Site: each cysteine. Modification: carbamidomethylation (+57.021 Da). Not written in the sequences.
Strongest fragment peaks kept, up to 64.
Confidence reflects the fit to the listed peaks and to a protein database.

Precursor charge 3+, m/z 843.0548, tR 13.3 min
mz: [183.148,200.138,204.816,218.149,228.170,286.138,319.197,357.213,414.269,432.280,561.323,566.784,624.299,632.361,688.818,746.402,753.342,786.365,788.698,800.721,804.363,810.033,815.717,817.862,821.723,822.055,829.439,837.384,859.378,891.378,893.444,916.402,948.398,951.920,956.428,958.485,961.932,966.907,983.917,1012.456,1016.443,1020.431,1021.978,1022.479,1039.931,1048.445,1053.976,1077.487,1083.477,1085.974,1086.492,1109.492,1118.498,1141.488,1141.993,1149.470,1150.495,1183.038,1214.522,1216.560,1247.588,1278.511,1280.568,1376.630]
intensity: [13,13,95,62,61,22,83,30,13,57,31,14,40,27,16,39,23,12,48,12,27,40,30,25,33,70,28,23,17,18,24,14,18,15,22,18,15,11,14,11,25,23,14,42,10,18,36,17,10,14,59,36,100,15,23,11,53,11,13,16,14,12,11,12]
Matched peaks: {"y19-CH4SO²⁺": 1118.50, "y3": 319.20, "parent-CH4SO³⁺ isotope": 822.06, "y2": 218.15, "b2": 228.17, "y4": 432.28, "y19²⁺": 1150.50, "y9": 1022.48, "b10²⁺": 624.30, "y20³⁺": 810.03, "y7": 746.40, "y18-CH4SO²⁺": 1053.98, "parent-CH4SO³⁺": 821.72, "y5": 561.32, "b3": 357.21, "y8-CH4SO": 829.44, "y6": 632.36, "b13²⁺": 817.86, "y8": 893.44, "parent-NH3³⁺": 837.38, "y19-H2O²⁺ isotope": 1141.99, "b12²⁺": 753.34, "b14²⁺": 891.38, "y9-CH4SO": 958.49, "b17²⁺": 1048.45, "b15²⁺": 948.40, "y11-CH4SO": 1216.56, "b11²⁺": 688.82, "y16²⁺": 961.93, "y19-H2O²⁺": 1141.49, "b9²⁺": 566.78, "b10": 1247.59, "b16²⁺": 983.92, "y18²⁺": 1085.97, "y2-H2O": 200.14, "y4-H2O": 414.27, "b11": 1376.63, "y11": 1280.57, "y17²⁺": 1012.46, "b17-NH3²⁺": 1039.93}
Match: VKEM(+15.99)TERLEDEEEM(+15.99)NAELTAK
P(correct): 99%
Next best: nothing close
PTMs: oxidation on M4 and oxidation on M14 | Formula: C102H171N27O43S2 | Calculated monoisotopic mass: 2526.1466 Da | Precursor mass error: -1.6 ppm | Explained intensity: 68% | Bond coverage: 16 of 20 | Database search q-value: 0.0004

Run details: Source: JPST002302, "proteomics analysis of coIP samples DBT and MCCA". organism=Mus musculus. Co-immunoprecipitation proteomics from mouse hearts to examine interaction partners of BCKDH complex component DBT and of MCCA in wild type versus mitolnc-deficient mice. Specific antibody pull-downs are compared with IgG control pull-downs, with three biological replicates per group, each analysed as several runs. Conditions of this sample: treatment: anti-MCCA antibody pull-down. The protease here was trypsin. Fragmentation was carried out by HCD, with Q Exactive as the instrument.